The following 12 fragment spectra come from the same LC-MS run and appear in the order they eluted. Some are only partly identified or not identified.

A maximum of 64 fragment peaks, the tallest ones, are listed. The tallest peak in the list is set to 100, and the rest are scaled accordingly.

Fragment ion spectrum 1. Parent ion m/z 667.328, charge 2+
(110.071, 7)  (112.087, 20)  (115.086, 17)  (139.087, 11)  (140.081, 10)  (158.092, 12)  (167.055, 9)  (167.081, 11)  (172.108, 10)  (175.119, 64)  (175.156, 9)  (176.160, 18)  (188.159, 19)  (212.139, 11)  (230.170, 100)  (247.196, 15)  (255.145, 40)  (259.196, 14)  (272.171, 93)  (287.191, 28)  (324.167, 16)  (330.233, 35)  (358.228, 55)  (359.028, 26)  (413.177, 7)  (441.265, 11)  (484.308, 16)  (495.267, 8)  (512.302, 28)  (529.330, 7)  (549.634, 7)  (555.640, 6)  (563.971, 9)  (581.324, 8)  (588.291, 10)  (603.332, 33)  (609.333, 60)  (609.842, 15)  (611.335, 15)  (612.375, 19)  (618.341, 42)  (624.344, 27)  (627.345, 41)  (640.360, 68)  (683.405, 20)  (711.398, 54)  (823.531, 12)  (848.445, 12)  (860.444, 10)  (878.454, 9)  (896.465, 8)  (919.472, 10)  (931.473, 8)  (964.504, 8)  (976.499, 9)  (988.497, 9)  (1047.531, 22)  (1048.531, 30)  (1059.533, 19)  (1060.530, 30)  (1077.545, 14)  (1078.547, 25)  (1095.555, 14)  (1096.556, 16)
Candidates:
* (+229.16)-GPGAQAPSS(+79.97)PR - 90%
* (+229.16)-GPGAQAPS(+79.97)SPR - 5%
The site of the modification is ambiguous.
Formula: C50[13C]4H90N16[15N]O20P | Order not fixed by the main ion series: P2-G3, P7-S9
What each peak is, assuming the first: {"112.087": "immonium R-NH3", "158.092": "y1-NH3", "175.119": "y1", "230.170": "tag ion", "255.145": "y2-NH3", "259.196": "a1", "272.171": "y2", "287.191": "b1", "441.265": "b3", "484.308": "a4", "512.302": "b4", "618.341": "precursor-H3PO4(2+)", "640.360": "b5", "683.405": "a6", "711.398": "b6", "878.454": "b8-NH3", "964.504": "b9-H3PO4"}

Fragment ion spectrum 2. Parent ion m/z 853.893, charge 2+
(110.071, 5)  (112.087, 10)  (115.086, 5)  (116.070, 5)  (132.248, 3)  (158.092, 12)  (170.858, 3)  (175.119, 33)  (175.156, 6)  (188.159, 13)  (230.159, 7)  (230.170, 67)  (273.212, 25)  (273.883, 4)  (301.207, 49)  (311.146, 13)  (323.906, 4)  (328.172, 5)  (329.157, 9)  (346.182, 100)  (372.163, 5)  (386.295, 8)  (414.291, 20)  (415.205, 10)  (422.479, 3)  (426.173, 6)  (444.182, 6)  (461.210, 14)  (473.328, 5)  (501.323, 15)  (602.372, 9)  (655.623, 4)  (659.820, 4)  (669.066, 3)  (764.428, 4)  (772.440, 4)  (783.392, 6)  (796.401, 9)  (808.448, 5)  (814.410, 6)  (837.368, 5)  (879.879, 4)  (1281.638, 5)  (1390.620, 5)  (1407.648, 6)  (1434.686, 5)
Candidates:
* (+229.16)-ALSTT(+79.97)SSSTTN(+0.98)GNR - 85%
Formula: C61[13C]4H113N19[15N]O31P | Order not fixed by the main ion series: T5-S6, S7-T10, G12-N13
What each peak is: {"112.087": "immonium R-NH3", "158.092": "y1-NH3", "175.119": "y1", "230.170": "tag ion", "273.212": "a1", "301.207": "b1", "328.172": "y3-H2O", "329.157": "y3-NH3", "346.182": "y3", "386.295": "a2", "414.291": "b2", "444.182": "y4-NH3", "461.210": "y4", "473.328": "a3", "501.323": "b3", "602.372": "b4", "772.440": "b6-H3PO4", "837.368": "y8", "1434.686": "b13-H3PO4"}

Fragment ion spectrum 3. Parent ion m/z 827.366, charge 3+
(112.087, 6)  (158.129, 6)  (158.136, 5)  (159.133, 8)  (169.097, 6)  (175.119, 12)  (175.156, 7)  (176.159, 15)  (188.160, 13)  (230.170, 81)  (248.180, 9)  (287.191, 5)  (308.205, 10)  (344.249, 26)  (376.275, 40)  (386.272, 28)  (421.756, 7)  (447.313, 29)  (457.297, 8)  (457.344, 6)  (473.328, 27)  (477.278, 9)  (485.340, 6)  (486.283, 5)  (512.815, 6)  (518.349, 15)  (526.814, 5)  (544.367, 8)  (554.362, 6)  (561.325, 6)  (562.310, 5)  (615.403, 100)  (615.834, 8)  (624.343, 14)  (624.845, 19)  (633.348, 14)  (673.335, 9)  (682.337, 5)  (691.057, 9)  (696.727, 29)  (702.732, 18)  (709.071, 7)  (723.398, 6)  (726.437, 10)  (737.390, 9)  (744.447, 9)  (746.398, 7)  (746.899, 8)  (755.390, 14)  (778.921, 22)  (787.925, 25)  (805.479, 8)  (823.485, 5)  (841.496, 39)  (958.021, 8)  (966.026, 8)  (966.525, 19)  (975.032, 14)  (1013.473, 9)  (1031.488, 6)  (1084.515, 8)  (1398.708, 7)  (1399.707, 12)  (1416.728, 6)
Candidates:
* (+229.16)-RVS(+79.97)S(+79.97)SRS(+79.97)VSGS(+79.97)PEPAAK(+229.16) - 10%
* (+229.16)-RVS(+79.97)SS(+79.97)RS(+79.97)VSGS(+79.97)PEPAAK(+229.16) - 10%
* (+229.16)-RVS(+79.97)S(+79.97)S(+79.97)RSVSGS(+79.97)PEPAAK(+229.16) - 10%
* (+229.16)-RVS(+79.97)SS(+79.97)RSVS(+79.97)GS(+79.97)PEPAAK(+229.16) - 10%
The site of the modification is ambiguous.
What each peak is, assuming the first: {"112.087": "immonium R-NH3", "230.170": "tag ion", "308.205": "y4(2+)", "376.275": "y1", "386.272": "b1", "447.313": "y2", "457.344": "a2", "485.340": "b2", "518.349": "y3", "554.362": "b3-H3PO4", "615.403": "y4", "624.343": "a3", "726.437": "y5-H2O", "744.447": "y5", "823.485": "y6-H2O", "841.496": "y6"}

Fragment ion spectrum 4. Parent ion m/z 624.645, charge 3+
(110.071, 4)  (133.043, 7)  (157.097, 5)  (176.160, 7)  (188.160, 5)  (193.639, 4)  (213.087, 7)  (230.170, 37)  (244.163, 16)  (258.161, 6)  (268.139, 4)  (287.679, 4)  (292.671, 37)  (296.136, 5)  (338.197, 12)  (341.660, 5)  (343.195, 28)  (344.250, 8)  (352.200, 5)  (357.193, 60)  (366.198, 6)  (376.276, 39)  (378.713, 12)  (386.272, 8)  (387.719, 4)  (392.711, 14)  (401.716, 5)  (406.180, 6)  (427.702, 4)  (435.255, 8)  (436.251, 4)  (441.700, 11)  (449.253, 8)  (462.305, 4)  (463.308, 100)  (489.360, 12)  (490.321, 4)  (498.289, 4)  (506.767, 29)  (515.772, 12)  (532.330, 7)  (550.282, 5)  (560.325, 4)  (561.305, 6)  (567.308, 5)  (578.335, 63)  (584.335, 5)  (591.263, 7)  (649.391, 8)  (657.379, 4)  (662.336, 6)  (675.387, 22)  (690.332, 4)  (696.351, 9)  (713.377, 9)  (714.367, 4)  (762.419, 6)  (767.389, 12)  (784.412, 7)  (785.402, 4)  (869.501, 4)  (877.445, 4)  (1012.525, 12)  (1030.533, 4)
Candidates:
* (+229.16)-RES(+79.97)EALDSPNSK(+229.16) isolated at M+1 - 50%
What each peak is: {"193.639": "b1(2+)", "230.170": "tag ion", "258.161": "b2(2+)", "292.671": "b3-H3PO4(2+)", "341.660": "b3(2+)", "357.193": "b4-H3PO4(2+)", "376.276": "y1", "386.272": "b1", "392.711": "b5-H3PO4(2+)", "406.180": "b4(2+)", "441.700": "b5(2+)", "449.253": "b6-H3PO4(2+)", "463.308": "y2", "498.289": "b2-NH3", "506.767": "b7-H3PO4(2+)", "550.282": "b8-H3PO4(2+)", "560.325": "y3-NH3", "584.335": "b3-H3PO4", "657.379": "y4-NH3", "713.377": "b4-H3PO4", "784.412": "b5-H3PO4", "1012.525": "b7-H3PO4"}

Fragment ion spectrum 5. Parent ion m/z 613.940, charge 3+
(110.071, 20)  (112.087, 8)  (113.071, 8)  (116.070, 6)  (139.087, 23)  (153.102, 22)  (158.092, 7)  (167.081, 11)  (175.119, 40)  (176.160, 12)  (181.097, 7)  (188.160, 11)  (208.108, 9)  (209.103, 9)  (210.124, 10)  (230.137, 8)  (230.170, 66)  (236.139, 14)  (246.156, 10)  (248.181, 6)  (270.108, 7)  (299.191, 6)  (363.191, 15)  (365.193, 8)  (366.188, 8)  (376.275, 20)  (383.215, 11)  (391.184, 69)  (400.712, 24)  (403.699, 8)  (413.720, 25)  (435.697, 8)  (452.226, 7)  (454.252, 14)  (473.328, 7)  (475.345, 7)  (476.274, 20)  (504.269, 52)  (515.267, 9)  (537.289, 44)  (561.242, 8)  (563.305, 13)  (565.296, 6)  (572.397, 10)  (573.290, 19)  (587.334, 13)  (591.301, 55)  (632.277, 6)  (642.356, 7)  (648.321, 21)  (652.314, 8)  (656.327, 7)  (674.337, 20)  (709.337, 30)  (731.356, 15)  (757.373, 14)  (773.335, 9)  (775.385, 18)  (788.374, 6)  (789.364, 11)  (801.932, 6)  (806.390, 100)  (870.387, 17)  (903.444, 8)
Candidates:
* (+229.16)-C(+57.02)LSTT(+79.97)PPGDM(+15.99)AHAR isolated at M+1 - 55%
* (+229.16)-C(+57.02)LST(+79.97)TPPGDM(+15.99)AHAR isolated at M+1 - 5%
The site of the modification is ambiguous.
What each peak is, assuming the first: {"110.071": "immonium H", "112.087": "immonium R-NH3", "158.092": "y1-NH3", "175.119": "y1", "230.170": "tag ion", "246.156": "y2", "366.188": "y3-NH3", "383.215": "y3", "403.699": "y8-CH4SO(2+)", "435.697": "y8(2+)", "454.252": "y4", "537.289": "y5-CH4SO", "652.314": "y6-CH4SO", "709.337": "y7-CH4SO", "773.335": "y7", "806.390": "y8-CH4SO", "870.387": "y8", "903.444": "y9-CH4SO"}

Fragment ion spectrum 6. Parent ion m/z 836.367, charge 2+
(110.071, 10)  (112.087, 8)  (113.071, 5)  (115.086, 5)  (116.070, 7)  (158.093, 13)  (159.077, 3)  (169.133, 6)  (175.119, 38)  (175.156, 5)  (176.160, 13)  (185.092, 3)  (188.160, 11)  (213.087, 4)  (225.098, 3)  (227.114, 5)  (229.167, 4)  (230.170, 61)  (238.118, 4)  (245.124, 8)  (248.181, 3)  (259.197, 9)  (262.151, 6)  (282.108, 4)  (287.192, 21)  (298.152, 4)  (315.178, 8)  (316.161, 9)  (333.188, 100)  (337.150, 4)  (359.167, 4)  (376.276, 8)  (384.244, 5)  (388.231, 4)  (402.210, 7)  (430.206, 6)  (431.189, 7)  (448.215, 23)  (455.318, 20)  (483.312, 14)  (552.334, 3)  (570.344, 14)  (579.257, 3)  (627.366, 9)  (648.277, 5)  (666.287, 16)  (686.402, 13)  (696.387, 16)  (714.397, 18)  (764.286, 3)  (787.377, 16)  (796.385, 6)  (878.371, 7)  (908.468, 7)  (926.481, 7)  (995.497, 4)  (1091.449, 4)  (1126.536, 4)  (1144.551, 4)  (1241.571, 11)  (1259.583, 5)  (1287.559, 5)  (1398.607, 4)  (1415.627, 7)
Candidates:
* (+229.16)-GPVSGSPDS(+79.97)MN(+0.98)ASR - 90%
Formula: C61[13C]4H108N18[15N]O28PS | Order not fixed by the main ion series: P7-D8
What each peak is: {"112.087": "immonium R-NH3", "158.093": "y1-NH3", "159.077": "int(AS)", "175.119": "y1", "185.092": "int(SP)", "213.087": "int(PD)", "230.170": "tag ion", "245.124": "y2-NH3", "259.197": "a1", "262.151": "y2", "287.192": "b1", "315.178": "y3-H2O", "316.161": "y3-NH3", "333.188": "y3", "384.244": "b2", "430.206": "y4-H2O", "431.189": "y4-NH3", "448.215": "y4", "455.318": "a3", "483.312": "b3", "552.334": "b4-H2O", "570.344": "b4", "579.257": "y5", "627.366": "b5", "648.277": "y6-H3PO4", "686.402": "a6", "696.387": "b6-H2O", "714.397": "b6", "787.377": "precursor-H3PO4(2+)", "908.468": "b8-H2O", "926.481": "b8", "995.497": "b9-H3PO4", "1091.449": "y11-H3PO4", "1126.536": "b10-H3PO4", "1241.571": "b11-H3PO4", "1287.559": "y13-H3PO4"}

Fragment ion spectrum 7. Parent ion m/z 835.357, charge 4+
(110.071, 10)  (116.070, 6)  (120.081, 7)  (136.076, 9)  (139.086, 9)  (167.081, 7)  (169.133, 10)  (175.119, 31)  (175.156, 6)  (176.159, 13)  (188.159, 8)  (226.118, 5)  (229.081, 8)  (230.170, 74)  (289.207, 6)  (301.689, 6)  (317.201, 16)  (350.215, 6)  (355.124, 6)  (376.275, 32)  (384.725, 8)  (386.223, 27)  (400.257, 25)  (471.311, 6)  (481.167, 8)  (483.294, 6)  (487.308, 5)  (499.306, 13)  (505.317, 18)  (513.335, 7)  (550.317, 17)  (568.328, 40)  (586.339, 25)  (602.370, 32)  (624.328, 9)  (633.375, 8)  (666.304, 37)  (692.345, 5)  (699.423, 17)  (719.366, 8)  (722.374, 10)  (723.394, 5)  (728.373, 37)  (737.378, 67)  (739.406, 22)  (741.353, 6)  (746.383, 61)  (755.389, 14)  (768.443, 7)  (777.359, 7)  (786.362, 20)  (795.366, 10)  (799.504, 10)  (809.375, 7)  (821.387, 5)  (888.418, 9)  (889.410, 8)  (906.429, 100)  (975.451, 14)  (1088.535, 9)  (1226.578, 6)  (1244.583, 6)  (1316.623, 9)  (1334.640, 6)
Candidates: no confident match

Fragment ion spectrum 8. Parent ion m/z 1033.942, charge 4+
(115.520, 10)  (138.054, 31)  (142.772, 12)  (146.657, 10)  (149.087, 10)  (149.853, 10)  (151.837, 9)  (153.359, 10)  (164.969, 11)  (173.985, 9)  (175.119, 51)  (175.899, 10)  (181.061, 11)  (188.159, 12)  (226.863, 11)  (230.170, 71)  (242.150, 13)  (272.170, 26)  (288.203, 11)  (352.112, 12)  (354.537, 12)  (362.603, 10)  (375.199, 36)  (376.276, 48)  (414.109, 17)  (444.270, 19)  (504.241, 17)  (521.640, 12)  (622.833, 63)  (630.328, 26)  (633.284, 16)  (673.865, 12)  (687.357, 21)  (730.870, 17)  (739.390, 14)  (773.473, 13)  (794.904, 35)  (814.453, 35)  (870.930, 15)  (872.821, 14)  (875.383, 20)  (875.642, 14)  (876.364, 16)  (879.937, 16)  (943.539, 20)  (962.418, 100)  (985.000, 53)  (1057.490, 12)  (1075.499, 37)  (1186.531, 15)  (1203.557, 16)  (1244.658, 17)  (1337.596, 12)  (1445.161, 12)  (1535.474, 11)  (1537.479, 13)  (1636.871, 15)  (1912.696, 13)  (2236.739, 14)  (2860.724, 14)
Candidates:
* (+229.16)-K(+229.16)GNENQDESQTS(+79.97)ASS(+79.97)C(+57.02)DETEIQISNQEEAER isolated at M+1 - 20%
* (+229.16)-K(+229.16)GNENQDESQTS(+79.97)AS(+79.97)SC(+57.02)DETEIQISNQEEAER isolated at M+1 - 15%
* (+229.16)-K(+229.16)GNENQDESQTS(+79.97)ASSC(+57.02)DET(+79.97)EIQISNQEEAER isolated at M+1 - 10%
* (+229.16)-K(+229.16)GNENQDESQT(+79.97)SASS(+79.97)C(+57.02)DETEIQISNQEEAER isolated at M+1 - 10%
The site of the modification is ambiguous.
What each peak is, assuming the first: {"175.119": "y1", "230.170": "tag ion", "242.150": "int(IQ)", "375.199": "y3", "444.270": "b4(2+)", "504.241": "y4", "622.833": "b7(2+)", "633.284": "y5", "687.357": "b8(2+)", "730.870": "b9(2+)", "794.904": "b10(2+)", "875.383": "y7", "879.937": "b12-H3PO4(2+)", "962.418": "y8", "1057.490": "y9-H2O", "1075.499": "y9", "1186.531": "y10-NH3", "1203.557": "y10", "1244.658": "b7"}

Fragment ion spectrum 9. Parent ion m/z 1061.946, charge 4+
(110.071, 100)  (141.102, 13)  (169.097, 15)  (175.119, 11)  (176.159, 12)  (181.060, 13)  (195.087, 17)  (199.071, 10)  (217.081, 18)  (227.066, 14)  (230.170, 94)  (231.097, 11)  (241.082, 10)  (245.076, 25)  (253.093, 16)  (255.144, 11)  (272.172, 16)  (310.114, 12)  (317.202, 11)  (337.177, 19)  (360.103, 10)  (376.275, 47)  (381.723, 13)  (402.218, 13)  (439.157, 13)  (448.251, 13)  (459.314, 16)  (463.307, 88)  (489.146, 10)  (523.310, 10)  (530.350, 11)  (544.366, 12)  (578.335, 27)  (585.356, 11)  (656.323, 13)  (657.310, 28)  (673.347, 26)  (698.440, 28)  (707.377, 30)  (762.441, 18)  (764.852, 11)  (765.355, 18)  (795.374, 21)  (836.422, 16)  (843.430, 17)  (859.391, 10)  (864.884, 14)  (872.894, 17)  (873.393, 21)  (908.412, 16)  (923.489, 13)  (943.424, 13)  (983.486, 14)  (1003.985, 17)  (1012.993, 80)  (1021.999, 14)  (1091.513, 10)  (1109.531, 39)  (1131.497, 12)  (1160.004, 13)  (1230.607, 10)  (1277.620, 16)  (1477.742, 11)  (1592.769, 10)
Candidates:
* (+229.16)-GDRDLHC(+57.02)TESQSEASTEEGHDS(+79.97)LSVGS(+79.97)FEEDSK(+229.16) isolated at M+1 - 50%
* (+229.16)-GDRDLHC(+57.02)TESQSEASTEEGHDSLS(+79.97)VGS(+79.97)FEEDSK(+229.16) isolated at M+1 - 40%
The site of the modification is ambiguous.
What each peak is, assuming the first: {"110.071": "immonium H", "195.087": "int(GH)", "199.071": "int(ES-H2O)", "217.081": "int(ES)", "227.066": "int(ED-H2O)", "230.170": "tag ion", "231.097": "int(TE)", "245.076": "int(ED)", "253.093": "int(HD)", "310.114": "int(GHD)", "337.177": "b4(2+)", "376.275": "y1", "402.218": "b2", "439.157": "int(EGHD)", "463.307": "y2", "578.335": "y3", "656.323": "b4-NH3", "657.310": "b9(2+)", "673.347": "b4", "707.377": "y4", "764.852": "b11(2+)", "765.355": "b11(2+) iso1", "836.422": "y5", "872.894": "b13(2+)", "873.393": "b13(2+) iso1", "908.412": "b14(2+)", "923.489": "b6", "983.486": "y6", "1109.531": "y8-H3PO4", "1131.497": "b18(2+)", "1160.004": "b19(2+)"}

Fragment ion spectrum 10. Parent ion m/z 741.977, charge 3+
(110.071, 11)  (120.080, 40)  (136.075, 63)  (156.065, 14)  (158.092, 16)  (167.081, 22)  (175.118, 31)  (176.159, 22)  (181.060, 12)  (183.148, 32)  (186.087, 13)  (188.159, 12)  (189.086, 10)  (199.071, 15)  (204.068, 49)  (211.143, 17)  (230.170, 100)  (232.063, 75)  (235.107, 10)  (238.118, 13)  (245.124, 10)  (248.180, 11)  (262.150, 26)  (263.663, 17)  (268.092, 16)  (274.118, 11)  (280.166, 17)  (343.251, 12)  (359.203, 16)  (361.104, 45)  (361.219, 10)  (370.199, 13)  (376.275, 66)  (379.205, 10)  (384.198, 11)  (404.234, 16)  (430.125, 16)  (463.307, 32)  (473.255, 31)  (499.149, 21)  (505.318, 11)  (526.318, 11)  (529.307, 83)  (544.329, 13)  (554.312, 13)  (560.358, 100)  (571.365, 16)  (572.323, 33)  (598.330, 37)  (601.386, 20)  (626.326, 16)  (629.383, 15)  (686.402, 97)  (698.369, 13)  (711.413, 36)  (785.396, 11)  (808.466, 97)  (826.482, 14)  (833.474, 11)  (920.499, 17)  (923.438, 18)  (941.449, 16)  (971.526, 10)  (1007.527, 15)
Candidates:
* (+229.16)-SSS(+79.97)VGS(+79.97)SSSYPIS(+79.97)PAVSR - 30%
* (+229.16)-SSS(+79.97)VGSS(+79.97)SSYPIS(+79.97)PAVSR - 20%
* (+229.16)-SSS(+79.97)VGSSSS(+79.97)YPIS(+79.97)PAVSR - 15%
* (+229.16)-SSS(+79.97)VGSSS(+79.97)SYPIS(+79.97)PAVSR - 10%
The site of the modification is ambiguous.
What each peak is, assuming the first: {"136.075": "immonium Y", "158.092": "y1-NH3", "175.118": "y1", "230.170": "tag ion", "245.124": "y2-NH3", "262.150": "y2", "361.219": "y3", "404.234": "b2", "473.255": "b3-H3PO4", "529.307": "y5", "572.323": "b4-H3PO4", "598.330": "y6-H3PO4", "711.413": "y7-H3PO4", "808.466": "y8-H3PO4", "971.526": "y9-H3PO4"}

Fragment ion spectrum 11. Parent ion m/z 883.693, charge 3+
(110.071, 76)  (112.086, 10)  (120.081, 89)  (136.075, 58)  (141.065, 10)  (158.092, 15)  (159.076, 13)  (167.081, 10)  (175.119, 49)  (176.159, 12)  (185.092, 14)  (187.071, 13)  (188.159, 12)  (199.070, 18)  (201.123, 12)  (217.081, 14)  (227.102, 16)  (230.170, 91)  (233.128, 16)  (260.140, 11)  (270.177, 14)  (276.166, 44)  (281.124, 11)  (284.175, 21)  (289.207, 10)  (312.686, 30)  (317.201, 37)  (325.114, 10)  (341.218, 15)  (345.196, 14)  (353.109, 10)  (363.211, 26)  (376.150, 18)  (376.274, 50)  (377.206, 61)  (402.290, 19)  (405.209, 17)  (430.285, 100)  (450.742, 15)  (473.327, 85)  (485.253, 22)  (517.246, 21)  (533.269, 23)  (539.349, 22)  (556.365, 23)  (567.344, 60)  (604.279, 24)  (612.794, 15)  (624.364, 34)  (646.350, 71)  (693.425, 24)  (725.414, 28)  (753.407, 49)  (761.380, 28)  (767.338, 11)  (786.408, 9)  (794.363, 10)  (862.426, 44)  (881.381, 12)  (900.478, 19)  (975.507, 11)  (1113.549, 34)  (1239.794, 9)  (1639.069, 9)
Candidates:
* (+229.16)-SLHGEFS(+79.97)AS(+79.97)DSS(+79.97)LTDIQETR - 40%
* (+229.16)-SLHGEFS(+79.97)AS(+79.97)DS(+79.97)SLTDIQETR - 35%
* (+229.16)-SLHGEFS(+79.97)ASDS(+79.97)S(+79.97)LTDIQETR - 20%
The site of the modification is ambiguous.
What each peak is, assuming the first: {"110.071": "immonium H", "112.086": "immonium R-NH3", "120.081": "immonium F", "158.092": "y1-NH3", "159.076": "int(GE-CO)", "175.119": "y1", "187.071": "int(GE)", "199.070": "int(TD-H2O)", "217.081": "int(TD)", "230.170": "tag ion", "276.166": "y2", "284.175": "b3(2+)", "289.207": "a1", "312.686": "b4(2+)", "317.201": "b1", "377.206": "b5(2+)", "402.290": "a2", "405.209": "y3", "430.285": "b2", "450.742": "b6(2+)", "485.253": "b7-H3PO4(2+)", "533.269": "y4", "539.349": "a3", "567.344": "b3", "624.364": "b4", "646.350": "y5", "725.414": "a5", "753.407": "b5", "761.380": "y6", "862.426": "y7", "900.478": "b6", "975.507": "y8"}

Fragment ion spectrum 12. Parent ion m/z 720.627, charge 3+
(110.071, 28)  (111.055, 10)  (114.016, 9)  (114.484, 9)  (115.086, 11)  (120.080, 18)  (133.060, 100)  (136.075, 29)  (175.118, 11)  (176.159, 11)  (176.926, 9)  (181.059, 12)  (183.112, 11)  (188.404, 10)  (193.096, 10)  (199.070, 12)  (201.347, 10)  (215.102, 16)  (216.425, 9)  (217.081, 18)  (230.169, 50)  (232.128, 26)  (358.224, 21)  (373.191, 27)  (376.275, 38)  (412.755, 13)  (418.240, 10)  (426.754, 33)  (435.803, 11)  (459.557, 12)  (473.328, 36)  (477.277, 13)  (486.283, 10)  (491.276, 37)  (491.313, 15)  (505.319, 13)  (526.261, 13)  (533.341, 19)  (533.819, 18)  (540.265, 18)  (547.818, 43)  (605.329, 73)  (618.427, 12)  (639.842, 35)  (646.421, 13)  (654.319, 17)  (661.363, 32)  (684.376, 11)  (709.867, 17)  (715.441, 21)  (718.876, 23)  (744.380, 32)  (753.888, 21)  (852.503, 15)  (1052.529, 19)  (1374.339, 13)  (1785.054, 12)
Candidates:
* (+229.16)-FRIS(+79.97)HELDSAS(+79.97)S(+79.97)EVN - 70%
* (+229.16)-FRIS(+79.97)HELDS(+79.97)ASS(+79.97)EVN - 15%
* (+229.16)-FRIS(+79.97)HELDS(+79.97)AS(+79.97)SEVN - 15%
The site of the modification is ambiguous.
What each peak is, assuming the first: {"110.071": "immonium H", "120.080": "immonium F", "133.060": "y1", "215.102": "y2-NH3", "230.169": "tag ion", "232.128": "y2", "358.224": "b4-H3PO4(2+)", "426.754": "b5-H3PO4(2+)", "491.276": "b6-H3PO4(2+)", "533.341": "b2", "540.265": "b6(2+)", "547.818": "b7-H3PO4(2+)", "605.329": "b8-H3PO4(2+)", "618.427": "a3", "646.421": "b3", "654.319": "b8(2+)", "715.441": "b4-H3PO4", "852.503": "b5-H3PO4"}

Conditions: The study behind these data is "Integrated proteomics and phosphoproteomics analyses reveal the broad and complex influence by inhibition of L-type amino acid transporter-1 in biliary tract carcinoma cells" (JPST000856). Species: Homo sapiens. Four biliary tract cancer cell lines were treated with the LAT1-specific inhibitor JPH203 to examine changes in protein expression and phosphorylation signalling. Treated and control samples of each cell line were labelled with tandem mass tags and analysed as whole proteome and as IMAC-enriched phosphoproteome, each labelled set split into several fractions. The sample: strain: KKU-100; material: biliary tract cancer cells; extract: IMAC phosphopeptide enrichment. The protease used was trypsin. The measurements were made on Q Exactive.